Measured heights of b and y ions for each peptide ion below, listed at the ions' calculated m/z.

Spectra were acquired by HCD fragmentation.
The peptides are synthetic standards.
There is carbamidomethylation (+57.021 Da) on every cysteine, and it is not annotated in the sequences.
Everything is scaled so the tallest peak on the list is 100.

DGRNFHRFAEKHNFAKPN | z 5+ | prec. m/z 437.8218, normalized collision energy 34
230.11=100 (y2+)
429.25=28 (y4+)
443.20=24 (b4+)
329.16=21 (b3+)
358.21=19 (y3+)
133.06=16 (y1+)
414.21=14 (y7++)
609.96=14 (b15+++)
532.61=14 (y13+++)
615.79=13 (b10++)
442.22=12 (b7++)
576.31=12 (y5+)
537.26=11 (b13+++)
679.84=10 (b11++)
499.25=9 (b12+++)
586.29=8 (b14+++)
590.27=7 (b5+)
551.27=7 (b9++)
486.92=6 (y12+++)
478.26=5 (y8++)
288.66=5 (y5++)
690.36=5 (y6+)
295.15=4 (b7+++)
515.75=4 (b8++)
410.86=3 (b10+++)
344.17=3 (b8+++)
578.30=2 (y10++)
453.56=2 (b11+++)
173.06=2 (b2+)
243.11=2 (b6+++)
367.85=2 (b9+++)
362.19=1 (y9+++)

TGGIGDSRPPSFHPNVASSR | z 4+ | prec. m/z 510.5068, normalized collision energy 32
730.38=100 (y7+)
570.95=90 (y16+++)
646.66=77 (y19+++)
365.70=74 (y7++)
513.60=70 (y14+++)
627.65=69 (y18+++)
159.08=38 (b2+)
216.10=36 (b3+)
855.92=29 (y16++)
633.33=25 (y6+)
420.22=20 (y4+)
519.29=20 (y5+)
648.33=20 (y12++)
608.64=19 (y17+++)
769.89=11 (y14++)
1014.51=9 (y9+)
349.18=8 (y3+)
551.94=8 (y15+++)
434.23=7 (y8++)
175.12=6 (y1+)
810.40=6 (b16++)
329.18=4 (b4+)
867.44=4 (y8+)
827.41=4 (y15++)
599.80=3 (y11++)
622.30=3 (b19+++)
1172.57=2 (b12+)
513.25=2 (b11++)
655.32=2 (b13++)
1101.54=1 (y10+)
744.36=1 (b8+)

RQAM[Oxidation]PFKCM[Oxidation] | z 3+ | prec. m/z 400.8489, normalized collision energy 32
356.20=100 (b3+)
285.17=34 (b2+)
326.08=20 (y2+)
698.30=18 (y5+)
454.18=17 (y3+)
503.24=11 (b4+)
601.25=8 (y4+)
166.05=5 (y1+)
349.65=3 (y5++)
252.12=2 (b4++)
178.61=1 (b3++)

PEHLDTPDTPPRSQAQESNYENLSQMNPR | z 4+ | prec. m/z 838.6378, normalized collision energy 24
732.35=100 (y6+)
272.17=61 (y2+)
645.31=46 (y5+)
1050.98=45 (b19++)
386.21=38 (y3+)
959.47=37 (y8+)
517.26=32 (y4+)
755.35=29 (b20+++)
845.43=27 (y7+)
950.45=26 (b17++)
1088.52=22 (y9+)
885.92=21 (b16++)
1254.06=20 (b22++)
786.38=17 (b14++)
874.07=15 (b23+++)
175.12=14 (y1+)
821.89=14 (b15++)
1197.04=12 (b21++)
1132.51=11 (b20++)
816.38=11 (y21+++)
1042.48=11 (y27+++)
693.32=11 (b6+)
905.40=10 (b8+)
477.25=10 (b4+)